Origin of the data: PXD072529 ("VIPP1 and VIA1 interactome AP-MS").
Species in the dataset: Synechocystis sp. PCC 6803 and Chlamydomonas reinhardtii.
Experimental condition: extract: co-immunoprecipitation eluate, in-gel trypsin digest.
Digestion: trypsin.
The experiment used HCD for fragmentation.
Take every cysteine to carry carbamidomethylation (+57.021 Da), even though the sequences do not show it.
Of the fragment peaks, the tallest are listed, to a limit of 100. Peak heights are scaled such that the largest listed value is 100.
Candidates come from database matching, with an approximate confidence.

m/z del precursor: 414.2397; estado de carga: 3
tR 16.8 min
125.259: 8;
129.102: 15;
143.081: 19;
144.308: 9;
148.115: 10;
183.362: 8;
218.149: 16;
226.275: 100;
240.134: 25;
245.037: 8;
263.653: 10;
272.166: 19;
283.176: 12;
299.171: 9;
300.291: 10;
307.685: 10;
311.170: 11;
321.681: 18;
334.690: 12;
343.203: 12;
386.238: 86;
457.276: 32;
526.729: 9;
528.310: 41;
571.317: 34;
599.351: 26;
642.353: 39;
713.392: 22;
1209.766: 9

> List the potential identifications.
KKDAGAAAAAPAAK - 0.99

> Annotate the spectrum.
129.102 (b2 2+), 143.081 (internal-AA), 218.149 (y2), 240.134 (internal-AAP), 311.170 (internal-AAAP), 321.681 (b7 2+), 386.238 (y4), 457.276 (y5), 528.310 (y6), 571.317 (b6), 599.351 (y7), 642.353 (b7), 713.392 (b8)

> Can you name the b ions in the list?
b2, b6, b7 and b8.

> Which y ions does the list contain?
y2, y4, y5, y6 and y7.

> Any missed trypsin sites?
2, after K1 and K2.

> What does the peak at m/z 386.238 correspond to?
m/z 386.238 = y4; the last 4 residues (PAAK), charge 1+.